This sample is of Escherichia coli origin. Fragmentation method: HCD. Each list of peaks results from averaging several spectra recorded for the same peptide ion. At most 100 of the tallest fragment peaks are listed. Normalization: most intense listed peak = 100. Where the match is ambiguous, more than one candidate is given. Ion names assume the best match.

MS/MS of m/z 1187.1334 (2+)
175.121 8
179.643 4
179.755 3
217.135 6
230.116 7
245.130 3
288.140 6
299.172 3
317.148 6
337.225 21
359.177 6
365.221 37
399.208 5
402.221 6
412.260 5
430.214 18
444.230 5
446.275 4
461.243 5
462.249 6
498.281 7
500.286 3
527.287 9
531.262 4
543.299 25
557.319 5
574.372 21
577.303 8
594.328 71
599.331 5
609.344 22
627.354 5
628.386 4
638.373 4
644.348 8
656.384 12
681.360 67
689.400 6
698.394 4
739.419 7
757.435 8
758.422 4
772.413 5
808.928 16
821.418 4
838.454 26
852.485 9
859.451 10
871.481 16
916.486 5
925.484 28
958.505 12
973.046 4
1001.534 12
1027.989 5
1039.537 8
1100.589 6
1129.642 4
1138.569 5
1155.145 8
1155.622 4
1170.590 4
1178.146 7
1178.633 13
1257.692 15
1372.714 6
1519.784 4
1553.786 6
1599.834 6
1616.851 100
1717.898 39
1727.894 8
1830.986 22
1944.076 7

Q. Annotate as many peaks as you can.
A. 175.121 is y1; 217.135 is internal PF-CO; 245.130 is internal PF; 288.140 is b3; 359.177 is b4; 402.221 is a5; 430.214 is b5; 446.275 is y4; 543.299 is b6; 574.372 is y5; 628.386 is a7; 638.373 is b7-H2O; 656.384 is b7; 689.400 is y6; 739.419 is b8-H2O; 757.435 is b8; 808.928 is y14^2; 859.451 is y15^2; 1100.589 is y20-NH3^2; 1129.642 is y10; 1178.146 is precursor-H2O^2; 1178.633 is precursor-NH3^2; 1257.692 is y11; 1372.714 is b13; 1519.784 is y13; 1553.786 is b15-H2O; 1599.834 is y14-NH3; 1616.851 is y14; 1717.898 is y15; 1830.986 is y16; 1944.076 is y17

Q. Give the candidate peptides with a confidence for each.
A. GVMAALLTPFDQQQALDKASLR, 99%

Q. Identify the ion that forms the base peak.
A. The m/z 1616.851 peak is y14, meaning the last 14 residues (PFDQQQALDKASLR), charge 1+.

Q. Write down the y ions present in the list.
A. y1, y4, y5, y6, y10, y11, y13, y14, y15, y16 and y17.